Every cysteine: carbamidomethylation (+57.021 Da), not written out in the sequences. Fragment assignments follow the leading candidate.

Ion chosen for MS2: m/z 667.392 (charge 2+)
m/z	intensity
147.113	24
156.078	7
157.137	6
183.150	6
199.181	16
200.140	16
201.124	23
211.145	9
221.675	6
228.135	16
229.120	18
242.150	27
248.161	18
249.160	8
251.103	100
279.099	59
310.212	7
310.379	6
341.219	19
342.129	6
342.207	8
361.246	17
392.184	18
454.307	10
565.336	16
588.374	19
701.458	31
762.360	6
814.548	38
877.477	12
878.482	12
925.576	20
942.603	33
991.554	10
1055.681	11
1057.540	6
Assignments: 147.11: y1 +K | 248.16: y2 +T | 361.25: y3 +I | 588.37: y5 +NI | 701.46: y6 +I | 814.55: y7 +L | 942.60: y8 +Q | 1055.68: y9 +I | 279.10: b2 +DY | 392.18: b3 +I | 925.58: y8-NH3 | 251.10: a2 | 200.14: internal IN-CO | 228.14: internal IN | 242.15: internal IQ | 341.22: internal LIN | 454.31: internal LINI
Putative peptide: DYIQLINIITK
Confidence: 99%
Elemental formula: C62H104N14O18
Intensity explained: 72%
Backbone bonds with an ion: 8 of 10
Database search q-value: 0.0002

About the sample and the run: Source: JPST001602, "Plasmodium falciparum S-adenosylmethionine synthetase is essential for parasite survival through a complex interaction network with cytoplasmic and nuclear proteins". The proteins had been digested by trypsin. Fragmentation mode: HCD.